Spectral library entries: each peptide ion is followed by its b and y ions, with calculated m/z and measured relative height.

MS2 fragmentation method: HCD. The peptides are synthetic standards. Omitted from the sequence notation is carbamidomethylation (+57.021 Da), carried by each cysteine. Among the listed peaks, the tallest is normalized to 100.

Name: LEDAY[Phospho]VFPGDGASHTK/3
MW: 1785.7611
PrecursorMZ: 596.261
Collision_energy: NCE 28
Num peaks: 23
147.113 5 y1
243.134 13 b2
248.160 5 y2
300.659 1 y6++
358.161 7 b3
385.219 4 y3
429.198 5 b4
435.209 100 y9++
472.251 5 y4
508.743 11 y10++
543.289 1 y5
600.310 19 y6
672.228 22 b5
679.792 2 y12++
715.337 16 y7
771.296 31 b6
772.358 31 y8
772.825 4 y14++
837.346 1 y15++
869.411 81 y9
918.365 11 b7
1016.480 14 y10
1115.548 4 y11

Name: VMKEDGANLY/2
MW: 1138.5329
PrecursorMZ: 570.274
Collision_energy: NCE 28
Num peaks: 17
182.081 70 y1
231.116 12 b2
295.165 39 y2
359.211 2 b3
409.208 5 y3
423.195 26 b8++
479.737 12 b9++
480.245 6 y4
488.254 6 b4
520.740 1 y9++
603.281 11 b5
660.302 4 b6
731.339 20 b7
845.382 100 b8
909.431 35 y8
958.466 26 b9
1040.472 13 y9

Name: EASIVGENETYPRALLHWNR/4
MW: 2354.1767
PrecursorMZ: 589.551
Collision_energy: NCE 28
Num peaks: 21
175.119 6 y1
201.087 14 b2
288.119 12 b3
306.654 7 y4++
363.196 2 y5++
401.203 3 b4
475.241 8 y3
500.271 3 b5
557.293 25 b6
581.833 27 y9++
600.304 19 y14+++
612.300 13 y4
619.311 100 y15+++
652.334 72 y16+++
663.365 29 y10++
713.889 63 y11++
778.410 35 y12++
835.432 70 y13++
899.953 19 y14++
928.464 97 y15++
977.998 32 y16++

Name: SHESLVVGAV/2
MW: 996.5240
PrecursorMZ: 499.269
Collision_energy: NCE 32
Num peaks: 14
118.086 66 y1
189.123 27 y2
225.098 19 b2
246.145 9 y3
327.166 5 b6++
345.213 7 y4
354.141 16 b3
376.701 6 b7++
441.173 22 b4
554.257 57 b5
653.325 100 b6
752.394 19 b7
809.415 48 b8
880.452 14 b9

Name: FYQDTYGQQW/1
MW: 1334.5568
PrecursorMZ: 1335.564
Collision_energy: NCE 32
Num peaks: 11
205.097 48 y1
311.139 100 b2
333.156 90 y2
439.198 98 b3
461.214 12 y3
554.225 79 b4
655.272 88 b5
681.299 14 y5
818.336 34 b6
875.357 22 b7
1003.416 21 b8

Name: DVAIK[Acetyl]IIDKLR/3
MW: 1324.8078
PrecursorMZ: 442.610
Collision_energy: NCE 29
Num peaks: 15
175.119 8 y1
208.653 1 y3++
215.103 32 b2
286.140 6 b3
288.203 4 y2
379.250 2 y6++
416.298 20 y3
464.303 63 y7++
520.845 38 y8++
531.325 16 y4
556.364 100 y9++
644.409 42 y5
757.493 52 y6
927.599 32 y7
1040.683 1 y8